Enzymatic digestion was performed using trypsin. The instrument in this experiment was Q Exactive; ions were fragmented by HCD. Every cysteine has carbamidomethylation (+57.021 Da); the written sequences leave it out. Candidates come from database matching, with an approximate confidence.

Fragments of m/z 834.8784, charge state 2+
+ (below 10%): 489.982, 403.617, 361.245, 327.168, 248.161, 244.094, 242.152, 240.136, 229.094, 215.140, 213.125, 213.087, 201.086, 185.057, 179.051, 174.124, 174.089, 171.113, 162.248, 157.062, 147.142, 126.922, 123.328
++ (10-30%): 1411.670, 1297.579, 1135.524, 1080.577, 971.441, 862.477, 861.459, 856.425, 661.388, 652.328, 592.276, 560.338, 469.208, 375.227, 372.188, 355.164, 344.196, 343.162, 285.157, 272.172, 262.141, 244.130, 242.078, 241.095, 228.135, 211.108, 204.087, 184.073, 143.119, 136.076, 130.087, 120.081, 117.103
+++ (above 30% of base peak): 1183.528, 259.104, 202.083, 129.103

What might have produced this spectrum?
NSGINPDDGFYNLDK
P(correct): 0.99

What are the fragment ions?
262.141 y(2), 375.227 y(3), 652.328 y(5), 856.425 y(7), 971.441 y(8), 1183.528 y(10), 592.276 y(10) 2+, 1297.579 y(11), 202.083 b(2), 259.104 b(3), 372.188 b(4), 129.103 y(1)-H2O, 130.087 y(1)-NH3, 244.130 y(2)-H2O, 184.073 b(2)-H2O, 185.057 b(2)-NH3, 241.095 b(3)-H2O, 242.078 b(3)-NH3, 355.164 b(4)-NH3, 469.208 b(5)-NH3, 174.089 a(2), 344.196 a(4), 143.119 GI-CO internal, 171.113 GI internal, 213.087 PD internal, 228.135 IN internal, 285.157 GIN internal, 343.162 NLD internal, 120.081 imm(F), 136.076 imm(Y)

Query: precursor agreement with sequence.
Referenced to the computed m/z of 834.8786, the error is -0.3 ppm.